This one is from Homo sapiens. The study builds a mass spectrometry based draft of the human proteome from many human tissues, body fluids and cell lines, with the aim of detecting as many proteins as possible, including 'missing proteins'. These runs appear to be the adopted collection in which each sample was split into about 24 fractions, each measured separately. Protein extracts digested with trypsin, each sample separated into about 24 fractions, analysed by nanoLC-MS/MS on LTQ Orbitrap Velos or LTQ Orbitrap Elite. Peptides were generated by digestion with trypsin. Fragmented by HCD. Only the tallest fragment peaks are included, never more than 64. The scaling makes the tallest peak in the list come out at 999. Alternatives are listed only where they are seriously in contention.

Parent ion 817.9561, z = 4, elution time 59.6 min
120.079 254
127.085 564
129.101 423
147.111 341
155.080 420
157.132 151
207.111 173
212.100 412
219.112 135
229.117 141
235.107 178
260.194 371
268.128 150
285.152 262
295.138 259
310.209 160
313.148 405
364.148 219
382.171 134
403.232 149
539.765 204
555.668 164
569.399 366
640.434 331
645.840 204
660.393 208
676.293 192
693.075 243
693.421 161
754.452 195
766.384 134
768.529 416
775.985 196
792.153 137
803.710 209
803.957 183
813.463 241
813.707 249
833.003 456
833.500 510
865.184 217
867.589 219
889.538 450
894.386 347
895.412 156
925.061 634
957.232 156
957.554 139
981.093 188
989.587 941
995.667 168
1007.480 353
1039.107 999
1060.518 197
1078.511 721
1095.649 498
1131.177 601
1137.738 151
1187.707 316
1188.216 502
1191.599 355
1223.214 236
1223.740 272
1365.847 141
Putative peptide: GPGTSFEFALAIVEALNGKEVAAQVKAPLVLK via the M+1 peak
Assignment confidence: 90%
Modifications: none
Intensity explained: 86%
Bonds covered: 23 of 31
Source protein: Parkinson disease protein 7 (PARK7, Q99497)
Species: Homo sapiens
Observed mass: 3267.795 Da (M+1 peak)
Order taken from the database: G1-P2, S5-E7, G18-K19, E20-V21, P28-V30
Annotation: imm F at 120.079 | a2 at 127.085 | y1-18 at 129.101 | y1 at 147.111 | b2 at 155.080 | int(SF-28) at 207.111 | b3 at 212.100 | int(FA) at 219.112 | int(VE) at 229.117 | int(SF) at 235.107 | y2 at 260.194 | a4 at 285.152 | b4-18 at 295.138 | int(PLV) at 310.209 | b4 at 313.148 | int(SFE) at 364.148 | b5-18 at 382.171 | int(FALA) at 403.232 | y16^3 at 555.668 | y5 at 569.399 | y6 at 640.434 | b7 at 676.293 | y20^3 at 693.075 | y22^3 at 754.452 | y7 at 768.529 | y15^2 at 775.985 | y23^3 at 792.153 | p-17^4 at 813.463 | p-17^4 iso1 at 813.707 | y16^2 at 833.003 | y16^2 iso1 at 833.500 | y8 at 867.589 | y17^2 at 889.538 | b9 at 894.386 | y18^2 at 925.061 | y19^2 at 989.587 | y9 at 995.667 | b10 at 1007.480 | y20^2 at 1039.107 | b11-18 at 1060.518 | b11 at 1078.511 | y21^2 at 1095.649 | y22^2 at 1131.177 | y11 at 1137.738 | y23^2 at 1187.707 | y23^2 iso1 at 1188.216 | b12 at 1191.599 | y24^2 at 1223.214 | y13 at 1365.847